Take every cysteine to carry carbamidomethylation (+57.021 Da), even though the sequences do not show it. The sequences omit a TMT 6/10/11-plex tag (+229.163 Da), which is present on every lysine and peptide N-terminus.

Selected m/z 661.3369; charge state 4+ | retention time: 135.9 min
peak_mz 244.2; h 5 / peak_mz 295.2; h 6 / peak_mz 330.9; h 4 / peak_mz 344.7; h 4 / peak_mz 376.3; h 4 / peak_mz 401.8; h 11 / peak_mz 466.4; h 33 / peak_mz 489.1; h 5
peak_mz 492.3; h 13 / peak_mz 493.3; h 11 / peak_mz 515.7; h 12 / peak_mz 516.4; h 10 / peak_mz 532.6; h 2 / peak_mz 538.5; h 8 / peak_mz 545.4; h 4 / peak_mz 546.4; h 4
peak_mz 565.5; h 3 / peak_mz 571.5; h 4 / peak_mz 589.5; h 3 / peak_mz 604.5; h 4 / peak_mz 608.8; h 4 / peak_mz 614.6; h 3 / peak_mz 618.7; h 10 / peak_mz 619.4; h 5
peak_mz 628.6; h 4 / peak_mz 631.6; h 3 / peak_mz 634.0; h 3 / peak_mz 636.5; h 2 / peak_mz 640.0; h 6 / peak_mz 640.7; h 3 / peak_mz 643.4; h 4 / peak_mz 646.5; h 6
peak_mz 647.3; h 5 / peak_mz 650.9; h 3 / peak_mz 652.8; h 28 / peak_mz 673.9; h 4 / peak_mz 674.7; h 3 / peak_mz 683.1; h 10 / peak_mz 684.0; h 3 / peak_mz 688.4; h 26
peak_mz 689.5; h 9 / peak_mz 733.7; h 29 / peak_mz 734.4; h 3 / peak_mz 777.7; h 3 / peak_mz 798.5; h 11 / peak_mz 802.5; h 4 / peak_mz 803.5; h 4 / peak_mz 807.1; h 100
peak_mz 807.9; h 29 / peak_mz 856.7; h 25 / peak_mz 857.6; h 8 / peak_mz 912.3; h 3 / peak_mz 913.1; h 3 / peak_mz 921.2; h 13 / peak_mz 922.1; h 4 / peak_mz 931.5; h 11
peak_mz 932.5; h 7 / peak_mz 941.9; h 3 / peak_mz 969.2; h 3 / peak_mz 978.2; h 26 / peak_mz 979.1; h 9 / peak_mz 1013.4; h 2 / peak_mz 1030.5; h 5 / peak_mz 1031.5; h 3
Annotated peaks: 618.7 is y10 2+, 683.1 is y11 2+, 733.7 is y12 2+, 807.1 is y13 2+, 856.7 is y14 2+, 921.2 is y15 2+, 978.2 is y16 2+, 652.8 is y16 3+, 492.3 is b2, 688.4 is b4, 802.5 is b5, 401.8 is b5 2+, 931.5 is b6, 466.4 is b6 2+, 1030.5 is b7, 515.7 is b7 2+, 689.5 is b4 iso1, 932.5 is b6 iso1, 1031.5 is b7 iso1
Peptide candidates:
#1 DFPVNEVFTQFLADNHHQVR: 0.99
Mass error: -2.1 ppm
Intensity explained: 62%
Bond coverage: 8 of 19
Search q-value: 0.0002
Organism: Homo sapiens
Measured neutral mass: 2641.318 Da

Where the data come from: Sampled organism(s): Homo sapiens. The protease used was trypsin. Note that the data were acquired on Orbitrap Fusion Lumos with CID fragmentation. The fragment scans are low resolution (about ±0.5 m/z).